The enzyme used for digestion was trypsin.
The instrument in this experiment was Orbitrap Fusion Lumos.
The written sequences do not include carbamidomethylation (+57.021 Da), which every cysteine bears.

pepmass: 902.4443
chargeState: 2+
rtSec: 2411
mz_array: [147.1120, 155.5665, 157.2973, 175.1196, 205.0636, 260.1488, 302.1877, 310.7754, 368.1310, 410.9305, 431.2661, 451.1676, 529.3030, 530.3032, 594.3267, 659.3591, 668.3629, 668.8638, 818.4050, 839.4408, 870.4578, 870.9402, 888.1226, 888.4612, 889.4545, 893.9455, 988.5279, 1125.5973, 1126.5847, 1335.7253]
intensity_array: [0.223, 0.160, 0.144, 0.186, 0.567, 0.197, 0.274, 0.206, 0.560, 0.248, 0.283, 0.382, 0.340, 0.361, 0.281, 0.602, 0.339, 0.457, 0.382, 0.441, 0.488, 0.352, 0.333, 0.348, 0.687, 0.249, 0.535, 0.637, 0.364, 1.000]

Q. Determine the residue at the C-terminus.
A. It is lysine (K).

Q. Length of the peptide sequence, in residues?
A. 16 amino acid residues.

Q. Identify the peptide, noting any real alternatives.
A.
1. M[+15.9949]GYTPLHVASHYGNIK [almost certain, 99%]

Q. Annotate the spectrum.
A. 147.1120 -> y1 +K; 431.2661 -> y4 +GNI; 594.3267 -> y5 +Y; 818.4050 -> y7 +SH; 889.4545 -> y8 +A; 988.5279 -> y9 +V; 1125.5973 -> y10 +H; 1335.7253 -> y12 +PL; 668.3629 -> y12++; 205.0636 -> b2 +M[+15.9949]G; 368.1310 -> b3 +Y; 659.3591 -> y12-H2O++; 451.1676 -> b4-H2O; 893.9455 -> parent-NH3++; 668.8638 -> y12++ isotope

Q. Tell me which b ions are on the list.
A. b2 and b3.